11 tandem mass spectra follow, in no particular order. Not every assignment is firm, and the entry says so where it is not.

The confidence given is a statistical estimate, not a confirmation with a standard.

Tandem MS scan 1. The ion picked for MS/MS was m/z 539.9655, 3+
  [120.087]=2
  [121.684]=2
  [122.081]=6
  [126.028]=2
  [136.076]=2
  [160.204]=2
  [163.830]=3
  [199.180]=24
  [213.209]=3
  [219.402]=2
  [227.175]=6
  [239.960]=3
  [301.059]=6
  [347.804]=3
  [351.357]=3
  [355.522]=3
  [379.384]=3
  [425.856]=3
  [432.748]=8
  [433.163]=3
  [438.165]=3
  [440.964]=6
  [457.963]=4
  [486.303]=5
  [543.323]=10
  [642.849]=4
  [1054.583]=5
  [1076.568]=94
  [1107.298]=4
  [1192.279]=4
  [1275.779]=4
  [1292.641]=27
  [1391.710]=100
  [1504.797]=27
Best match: ILVTDPDSVLGPLTR plus a sodium ion in place of a proton (+21.982 Da), site not determined
Estimated confidence: 40%
Observed mass: 1616.875 Da
Fragment assignments: {"199.18": "a2+", "227.18": "b2+", "486.30": "y4+", "543.32": "y5+", "1076.57": "y10+", "1292.64": "y12+", "1391.71": "y13+", "1504.80": "y14+"}

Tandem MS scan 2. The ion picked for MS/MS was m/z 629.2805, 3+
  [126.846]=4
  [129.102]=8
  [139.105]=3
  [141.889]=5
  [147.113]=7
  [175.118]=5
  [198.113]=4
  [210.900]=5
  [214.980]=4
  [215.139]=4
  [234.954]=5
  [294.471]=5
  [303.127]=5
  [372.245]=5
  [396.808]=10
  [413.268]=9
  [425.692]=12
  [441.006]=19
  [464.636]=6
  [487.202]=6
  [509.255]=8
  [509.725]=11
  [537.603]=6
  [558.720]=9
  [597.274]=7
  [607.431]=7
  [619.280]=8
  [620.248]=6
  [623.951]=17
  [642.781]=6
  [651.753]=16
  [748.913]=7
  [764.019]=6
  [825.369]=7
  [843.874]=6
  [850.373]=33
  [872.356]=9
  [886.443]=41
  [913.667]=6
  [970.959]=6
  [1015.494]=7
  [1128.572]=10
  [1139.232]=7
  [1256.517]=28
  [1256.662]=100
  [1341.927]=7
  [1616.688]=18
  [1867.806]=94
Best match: QAASLLADEDPDETSSSK with a sodium ion in place of a proton (+21.982 Da); the site is not settled
Estimated confidence: 40%
Observed mass: 1884.820 Da
Fragment assignments: {"129.10": "y1-H2O+", "147.11": "y1+", "425.69": "y8++", "509.26": "y5+", "558.72": "y10++", "651.75": "y12++", "843.87": "y16++", "850.37": "y8+"}

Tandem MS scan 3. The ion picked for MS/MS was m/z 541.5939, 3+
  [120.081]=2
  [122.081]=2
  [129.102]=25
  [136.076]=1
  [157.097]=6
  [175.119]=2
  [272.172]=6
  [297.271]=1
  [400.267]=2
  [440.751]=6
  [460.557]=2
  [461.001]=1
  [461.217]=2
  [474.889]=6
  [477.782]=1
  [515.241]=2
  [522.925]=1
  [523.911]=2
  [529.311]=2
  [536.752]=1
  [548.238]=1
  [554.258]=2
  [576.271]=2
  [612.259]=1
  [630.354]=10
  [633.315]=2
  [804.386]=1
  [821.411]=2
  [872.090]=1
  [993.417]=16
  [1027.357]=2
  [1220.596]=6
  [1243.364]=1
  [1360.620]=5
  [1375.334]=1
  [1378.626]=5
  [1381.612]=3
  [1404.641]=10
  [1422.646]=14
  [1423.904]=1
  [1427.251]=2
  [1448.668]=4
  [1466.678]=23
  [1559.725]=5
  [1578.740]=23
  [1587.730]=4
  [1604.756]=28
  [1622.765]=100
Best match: GVSDLPGLTDTEKPR and a calcium ion in place of two protons (+37.947 Da), position not fixed by the fragments
Estimated confidence: 90%
Source protein: Small ribosomal subunit protein eS6y (RPS6B, P51430); Location: 119-133; Protein's organism: Arabidopsis thaliana; Observed mass: 1621.760 Da
Fragment assignments: {"129.10": "a2+", "157.10": "b2+", "175.12": "y1+", "272.17": "y2+", "400.27": "y3+", "460.56": "y12+++", "529.31": "y4+", "576.27": "y10++", "630.35": "y5+", "993.42": "b10+", "1448.67": "b14+", "1466.68": "y13+", "1622.77": "p+"}

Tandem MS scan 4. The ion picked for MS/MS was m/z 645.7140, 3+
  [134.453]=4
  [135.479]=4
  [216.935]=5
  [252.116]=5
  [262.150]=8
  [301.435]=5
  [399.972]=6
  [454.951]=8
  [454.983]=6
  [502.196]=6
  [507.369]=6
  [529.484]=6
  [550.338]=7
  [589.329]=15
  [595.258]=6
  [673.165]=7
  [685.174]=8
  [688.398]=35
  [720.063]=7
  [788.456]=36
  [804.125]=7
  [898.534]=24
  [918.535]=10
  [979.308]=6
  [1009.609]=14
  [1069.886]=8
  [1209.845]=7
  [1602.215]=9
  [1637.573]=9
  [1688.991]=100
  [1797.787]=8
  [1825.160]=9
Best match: none found
Observed mass: 1934.120 Da

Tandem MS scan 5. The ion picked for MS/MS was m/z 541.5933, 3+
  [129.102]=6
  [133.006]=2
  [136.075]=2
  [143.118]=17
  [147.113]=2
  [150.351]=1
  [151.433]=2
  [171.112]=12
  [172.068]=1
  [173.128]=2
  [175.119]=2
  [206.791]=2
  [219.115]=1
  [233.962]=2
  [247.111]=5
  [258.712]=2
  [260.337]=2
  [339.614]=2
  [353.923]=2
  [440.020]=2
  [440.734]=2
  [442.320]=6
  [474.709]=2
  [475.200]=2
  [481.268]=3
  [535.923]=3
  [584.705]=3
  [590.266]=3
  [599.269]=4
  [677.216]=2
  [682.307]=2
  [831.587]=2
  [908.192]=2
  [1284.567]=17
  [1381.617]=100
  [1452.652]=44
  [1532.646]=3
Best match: GLAPSESIEGEENLR plus a sodium ion in place of a proton (+21.982 Da), site not determined
Estimated confidence: 40%
Observed mass: 1621.758 Da
Fragment assignments: {"143.12": "a2+", "171.11": "b2+", "175.12": "y1+", "535.92": "p-NH3+++", "590.27": "y10-H2O++", "599.27": "y10++", "682.31": "y5+", "1284.57": "y11+", "1381.62": "y12+", "1452.65": "y13+"}

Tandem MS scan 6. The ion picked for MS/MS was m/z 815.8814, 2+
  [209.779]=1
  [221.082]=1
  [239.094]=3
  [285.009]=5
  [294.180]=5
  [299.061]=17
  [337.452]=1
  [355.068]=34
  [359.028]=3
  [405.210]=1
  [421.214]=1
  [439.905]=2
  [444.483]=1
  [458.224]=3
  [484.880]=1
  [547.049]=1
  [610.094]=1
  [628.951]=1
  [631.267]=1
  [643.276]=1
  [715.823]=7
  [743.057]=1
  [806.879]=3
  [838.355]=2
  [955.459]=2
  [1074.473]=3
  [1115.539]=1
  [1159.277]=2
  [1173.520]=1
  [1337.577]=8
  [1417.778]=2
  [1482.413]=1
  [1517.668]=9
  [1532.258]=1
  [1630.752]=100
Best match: ISQEVSGDALGEEFK plus a sodium ion in place of a proton (+21.982 Da), site not determined
Estimated confidence: 30%
Other possibilities: LSQEVSGDALGEEFK with a sodium ion in place of a proton (+21.982 Da); the site is not settled, 10%
The I/L forms fit the peaks equally well.
Observed mass: 1629.748 Da
Fragment assignments, taking the likeliest candidate: {"294.18": "y2+", "405.21": "y3-H2O+", "458.22": "b4+", "631.27": "y5+", "643.28": "y12-NH3++", "715.82": "y13++", "806.88": "p-H2O++", "1074.47": "y10+", "1337.58": "b13+", "1517.67": "y14+", "1630.75": "p+"}

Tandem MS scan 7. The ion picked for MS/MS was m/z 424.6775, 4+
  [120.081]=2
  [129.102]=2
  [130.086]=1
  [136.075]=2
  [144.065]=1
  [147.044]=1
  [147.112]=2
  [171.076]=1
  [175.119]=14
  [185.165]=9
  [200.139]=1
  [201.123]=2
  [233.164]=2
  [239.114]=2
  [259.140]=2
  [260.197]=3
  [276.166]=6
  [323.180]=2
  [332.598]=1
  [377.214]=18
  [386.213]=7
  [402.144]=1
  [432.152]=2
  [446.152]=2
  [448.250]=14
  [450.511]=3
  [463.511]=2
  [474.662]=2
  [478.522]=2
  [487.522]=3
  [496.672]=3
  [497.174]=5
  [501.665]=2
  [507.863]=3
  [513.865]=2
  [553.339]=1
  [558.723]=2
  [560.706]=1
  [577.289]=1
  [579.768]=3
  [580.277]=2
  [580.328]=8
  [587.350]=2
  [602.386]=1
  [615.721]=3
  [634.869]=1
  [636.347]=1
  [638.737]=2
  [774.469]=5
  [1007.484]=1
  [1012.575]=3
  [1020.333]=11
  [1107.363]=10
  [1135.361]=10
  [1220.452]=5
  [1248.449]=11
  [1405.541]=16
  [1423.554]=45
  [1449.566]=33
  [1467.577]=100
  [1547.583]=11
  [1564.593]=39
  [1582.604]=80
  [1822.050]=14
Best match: LDTGNYSWGSEATTR and a calcium ion in place of two protons (+37.947 Da), position not fixed by the fragments
Estimated confidence: 40%
Observed mass: 1694.681 Da
Fragment assignments: {"136.08": "Y immonium", "175.12": "y1+", "201.12": "a2+", "259.14": "y2-NH3+", "276.17": "y2+", "377.21": "y3+", "448.25": "y4+", "1220.45": "a11+", "1248.45": "b11+", "1449.57": "y13-H2O+", "1467.58": "y13+", "1564.59": "y14-H2O+", "1582.60": "y14+"}

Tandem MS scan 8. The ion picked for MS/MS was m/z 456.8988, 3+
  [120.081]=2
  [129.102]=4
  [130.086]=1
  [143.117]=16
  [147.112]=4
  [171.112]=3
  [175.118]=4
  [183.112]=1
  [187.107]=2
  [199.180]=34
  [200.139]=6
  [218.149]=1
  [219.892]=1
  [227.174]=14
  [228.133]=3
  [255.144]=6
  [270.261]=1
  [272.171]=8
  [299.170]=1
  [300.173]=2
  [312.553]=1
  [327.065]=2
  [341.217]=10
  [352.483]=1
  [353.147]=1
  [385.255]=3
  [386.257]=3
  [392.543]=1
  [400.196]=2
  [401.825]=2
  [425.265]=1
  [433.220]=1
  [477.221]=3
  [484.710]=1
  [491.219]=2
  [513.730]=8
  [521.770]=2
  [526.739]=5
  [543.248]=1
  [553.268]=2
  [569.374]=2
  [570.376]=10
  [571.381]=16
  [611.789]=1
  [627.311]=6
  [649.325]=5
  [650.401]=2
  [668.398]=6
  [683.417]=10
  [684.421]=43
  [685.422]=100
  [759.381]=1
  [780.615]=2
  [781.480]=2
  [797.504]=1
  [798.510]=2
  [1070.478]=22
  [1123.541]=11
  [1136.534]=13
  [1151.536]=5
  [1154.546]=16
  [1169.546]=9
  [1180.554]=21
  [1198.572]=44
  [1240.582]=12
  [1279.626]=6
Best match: AVGLFSGM[Oxidation]LASGDK
Estimated confidence: 20%
Other possibilities: AVIVSWVTQEAK with a calcium ion in place of two protons (+37.947 Da); the site is not settled, 10%
Another sequence also explains some of the peaks.
Observed mass: 1367.675 Da
Fragment assignments, taking the likeliest candidate: {"120.08": "F immonium", "129.10": "y1-H2O+", "130.09": "y1-NH3+", "143.12": "a2+", "147.11": "y1+", "171.11": "b2+", "200.14": "a3+", "228.13": "b3+", "341.22": "b4+", "400.20": "y12+++", "433.22": "y13+++", "649.33": "y13++", "1123.54": "y11-H2O+", "1180.55": "y12-H2O+", "1198.57": "y12+", "1279.63": "y13-H2O+"}

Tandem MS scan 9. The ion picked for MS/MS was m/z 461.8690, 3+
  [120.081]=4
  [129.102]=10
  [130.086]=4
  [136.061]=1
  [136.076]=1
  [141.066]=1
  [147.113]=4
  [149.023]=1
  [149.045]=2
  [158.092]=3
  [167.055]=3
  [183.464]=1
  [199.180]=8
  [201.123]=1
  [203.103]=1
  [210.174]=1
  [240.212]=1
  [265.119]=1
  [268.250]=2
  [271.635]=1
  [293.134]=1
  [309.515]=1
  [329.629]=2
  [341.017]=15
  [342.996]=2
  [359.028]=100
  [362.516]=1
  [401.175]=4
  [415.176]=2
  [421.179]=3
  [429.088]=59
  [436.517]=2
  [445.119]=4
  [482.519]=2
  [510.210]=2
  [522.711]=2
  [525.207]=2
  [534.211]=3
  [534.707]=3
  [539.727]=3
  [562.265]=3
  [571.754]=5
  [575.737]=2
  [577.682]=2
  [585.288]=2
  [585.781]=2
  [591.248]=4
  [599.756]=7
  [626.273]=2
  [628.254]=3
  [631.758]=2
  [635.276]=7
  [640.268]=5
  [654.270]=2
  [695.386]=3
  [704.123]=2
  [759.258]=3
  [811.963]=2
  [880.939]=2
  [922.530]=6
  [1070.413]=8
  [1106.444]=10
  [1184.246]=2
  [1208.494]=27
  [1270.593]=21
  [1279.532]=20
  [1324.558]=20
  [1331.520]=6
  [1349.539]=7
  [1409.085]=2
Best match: NALETYVYNMK and a calcium ion in place of two protons (+37.947 Da), position not fixed by the fragments
Estimated confidence: 30%
Observed mass: 1382.585 Da
Fragment assignments: {"129.10": "y1-H2O+", "130.09": "y1-NH3+", "136.08": "Y immonium", "147.11": "y1+", "158.09": "a2+", "534.21": "y8-H2O++", "534.71": "y8-NH3++", "591.25": "y9-NH3++", "599.76": "y9++", "626.27": "y10-H2O++", "635.28": "y10++", "1106.44": "b9+"}

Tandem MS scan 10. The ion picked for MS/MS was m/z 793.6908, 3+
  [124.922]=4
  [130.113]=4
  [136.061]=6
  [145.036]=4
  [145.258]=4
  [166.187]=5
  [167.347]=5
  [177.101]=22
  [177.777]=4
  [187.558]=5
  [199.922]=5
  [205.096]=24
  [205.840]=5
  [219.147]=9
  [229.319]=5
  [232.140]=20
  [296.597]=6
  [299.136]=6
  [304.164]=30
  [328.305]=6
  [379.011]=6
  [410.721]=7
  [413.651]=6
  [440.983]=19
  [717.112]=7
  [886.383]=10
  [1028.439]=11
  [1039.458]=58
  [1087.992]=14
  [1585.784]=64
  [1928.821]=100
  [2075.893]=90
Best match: GFVFGTATSAYQVEGETHQDGR, carrying a sodium ion in place of a proton (+21.982 Da) at an undetermined site
Estimated confidence: 40%
Observed mass: 2378.051 Da
Fragment assignments: {"177.10": "a2+", "205.10": "b2+", "232.14": "y2+", "304.16": "b3+", "1087.99": "y20++", "1928.82": "y18+", "2075.89": "y19+"}

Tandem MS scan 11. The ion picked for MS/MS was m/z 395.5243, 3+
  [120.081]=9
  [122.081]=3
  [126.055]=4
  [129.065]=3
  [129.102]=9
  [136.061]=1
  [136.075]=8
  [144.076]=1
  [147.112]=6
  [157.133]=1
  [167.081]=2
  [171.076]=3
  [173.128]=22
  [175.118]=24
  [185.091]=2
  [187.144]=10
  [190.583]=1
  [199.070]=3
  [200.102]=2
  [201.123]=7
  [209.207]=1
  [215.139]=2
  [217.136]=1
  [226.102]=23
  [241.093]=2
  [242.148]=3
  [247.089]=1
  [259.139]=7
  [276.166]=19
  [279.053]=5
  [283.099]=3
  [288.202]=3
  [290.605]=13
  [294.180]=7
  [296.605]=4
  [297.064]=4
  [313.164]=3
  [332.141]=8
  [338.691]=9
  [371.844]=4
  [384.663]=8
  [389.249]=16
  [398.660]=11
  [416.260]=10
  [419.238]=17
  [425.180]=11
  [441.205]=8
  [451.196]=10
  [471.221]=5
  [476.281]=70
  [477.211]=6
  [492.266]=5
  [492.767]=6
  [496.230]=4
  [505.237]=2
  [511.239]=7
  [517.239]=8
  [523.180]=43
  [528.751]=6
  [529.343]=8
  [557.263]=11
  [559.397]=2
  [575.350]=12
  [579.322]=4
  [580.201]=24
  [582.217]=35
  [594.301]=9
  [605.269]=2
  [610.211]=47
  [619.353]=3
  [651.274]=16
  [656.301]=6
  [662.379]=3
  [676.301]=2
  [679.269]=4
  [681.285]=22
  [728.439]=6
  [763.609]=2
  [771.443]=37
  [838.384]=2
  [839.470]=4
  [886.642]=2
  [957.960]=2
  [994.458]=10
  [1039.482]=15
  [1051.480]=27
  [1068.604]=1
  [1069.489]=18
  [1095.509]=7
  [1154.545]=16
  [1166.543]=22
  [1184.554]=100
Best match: AGALGDSVSITR, carrying a calcium ion in place of two protons (+37.947 Da) at an undetermined site
Estimated confidence: 90%
Source protein: Large ribosomal subunit protein eL22y (RPL22C, Q9FE58); Location: 50-61; Protein's organism: Arabidopsis thaliana; Observed mass: 1183.551 Da
Fragment assignments: {"129.07": "b2+", "175.12": "y1+", "200.10": "b3+", "242.15": "int GAL", "259.14": "y2-NH3+", "276.17": "y2+", "371.84": "y11+++", "389.25": "y3+", "476.28": "y4+", "523.18": "b6+", "528.75": "y10++", "557.26": "y11++", "575.35": "y5+", "582.22": "a7+", "610.21": "b7+", "662.38": "y6+", "1095.51": "y11-H2O+", "1184.55": "p+"}

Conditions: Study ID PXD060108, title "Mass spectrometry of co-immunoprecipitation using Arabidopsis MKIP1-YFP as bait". The sample material stems from Arabidopsis thaliana. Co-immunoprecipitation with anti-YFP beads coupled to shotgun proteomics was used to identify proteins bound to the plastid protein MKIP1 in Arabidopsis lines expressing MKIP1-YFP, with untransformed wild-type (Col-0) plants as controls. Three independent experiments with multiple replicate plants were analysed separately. Proteolysis: trypsin. Acquired on Q Exactive. Fragment m/z values are singly charged equivalents where a charge could be assigned, and as recorded otherwise.